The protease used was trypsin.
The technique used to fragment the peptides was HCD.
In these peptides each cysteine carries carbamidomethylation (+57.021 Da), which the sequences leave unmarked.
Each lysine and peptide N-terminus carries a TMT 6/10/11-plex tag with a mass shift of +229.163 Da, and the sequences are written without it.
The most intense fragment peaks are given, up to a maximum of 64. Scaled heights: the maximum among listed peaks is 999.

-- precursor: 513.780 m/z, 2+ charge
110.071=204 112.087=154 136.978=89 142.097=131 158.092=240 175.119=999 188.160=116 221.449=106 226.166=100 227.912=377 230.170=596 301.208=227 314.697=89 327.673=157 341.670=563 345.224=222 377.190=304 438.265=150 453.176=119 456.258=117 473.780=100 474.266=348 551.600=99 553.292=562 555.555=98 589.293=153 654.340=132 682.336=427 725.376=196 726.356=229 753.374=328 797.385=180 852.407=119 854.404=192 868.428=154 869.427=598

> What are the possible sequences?
AHDEAVR
P(correct): 99%

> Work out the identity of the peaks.
  175.12 y1
  230.17 cleaved tag
  341.67 b4++
  553.29 b3
  682.34 b4
  474.27 y4
  753.37 b5
  377.19 b5++
  158.09 y1-NH3
  726.36 y6
  301.21 b1
  345.22 y3
  110.07 imm. H
  725.38 a5
  112.09 imm. R-NH3
  589.29 y5
  438.27 b2
  654.34 a4
  453.18 internal-HDEA
  456.26 y4-H2O